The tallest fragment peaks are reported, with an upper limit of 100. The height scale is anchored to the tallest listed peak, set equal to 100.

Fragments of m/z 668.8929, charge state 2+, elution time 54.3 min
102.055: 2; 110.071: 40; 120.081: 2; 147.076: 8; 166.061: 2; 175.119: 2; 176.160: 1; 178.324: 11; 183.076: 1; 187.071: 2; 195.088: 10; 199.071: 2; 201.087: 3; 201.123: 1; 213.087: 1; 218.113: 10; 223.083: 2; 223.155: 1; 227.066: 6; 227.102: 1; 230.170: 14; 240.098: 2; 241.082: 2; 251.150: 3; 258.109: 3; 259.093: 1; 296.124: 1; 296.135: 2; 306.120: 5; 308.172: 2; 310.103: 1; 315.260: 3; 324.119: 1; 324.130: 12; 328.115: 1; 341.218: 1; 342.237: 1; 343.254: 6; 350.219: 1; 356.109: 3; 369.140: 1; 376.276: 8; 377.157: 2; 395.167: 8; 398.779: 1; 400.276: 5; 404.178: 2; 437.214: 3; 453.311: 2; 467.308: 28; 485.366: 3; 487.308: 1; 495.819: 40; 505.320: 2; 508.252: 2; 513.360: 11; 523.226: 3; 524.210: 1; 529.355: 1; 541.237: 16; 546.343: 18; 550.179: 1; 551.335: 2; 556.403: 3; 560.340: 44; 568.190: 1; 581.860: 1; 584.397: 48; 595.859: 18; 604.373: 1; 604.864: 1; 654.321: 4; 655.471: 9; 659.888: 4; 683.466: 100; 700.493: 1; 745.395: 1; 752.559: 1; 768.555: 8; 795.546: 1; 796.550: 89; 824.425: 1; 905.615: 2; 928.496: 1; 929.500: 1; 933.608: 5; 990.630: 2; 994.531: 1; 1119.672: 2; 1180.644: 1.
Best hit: (tmt)-LGIAVIHGEAQ [65%]; or (tmt)-LGLAVIHGEAQ [30%]
I/L variants: identical fragment masses.
Assignments, assuming the first: y1 = 147.076 | y2 = 218.113 | y4 = 404.178 | y5 = 541.237 | y6 = 654.321 | y8 = 824.425 | y10 = 994.531 | b1 = 343.254 | b2 = 400.276 | b3 = 513.360 | b4 = 584.397 | b5 = 683.466 | b6 = 796.550 | b7 = 933.608 | b7²⁺ = 467.308 | b8 = 990.630 | b8²⁺ = 495.819 | b9 = 1119.672 | b9²⁺ = 560.340 | b10²⁺ = 595.859 | y2-NH3 = 201.087 | y5-H2O = 523.226 | y5-NH3 = 524.210 | b9-H2O²⁺ = 551.335 | a1 = 315.260 | a3 = 485.366 | a4 = 556.403 | a5 = 655.471 | a6 = 768.555 | a7 = 905.615 | precursor-H2O²⁺ = 659.888 | internal GE = 187.071 | internal HG = 195.088 | internal IH-CO = 223.155 | internal GEA-H2O = 240.098 | internal IH = 251.150 | internal GEA = 258.109 | internal HGE-H2O = 306.120 | internal IHG = 308.172 | internal HGE = 324.130 | internal GIAV = 341.218 | internal VIH = 350.219 | internal HGEA = 395.167 | internal IHGE = 437.214 | immonium E = 102.055 | immonium H = 110.071 | cleaved tag = 230.170

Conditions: Derived from Mus musculus. The study asks how the natural compound Corylin delays aging in mice, using proteome, phosphoproteome and lysine acetylome profiling of quadriceps, kidney and liver from male and female mice. Young, aged, and aged Corylin-treated mice are compared, with samples multiplexed by TMT 10-plex labeling alongside a pooled reference channel. These runs are the phosphoproteome part. The sample: strain: C57BL/6J; material: quadriceps muscle; extract: TiO2 phosphopeptide enrichment (acetyl-lysine flow-through); sex: male; mixed groups: young, aged, aged + Corylin, pooled reference. Proteolytic enzyme: trypsin. Which instrument? Orbitrap Fusion Lumos.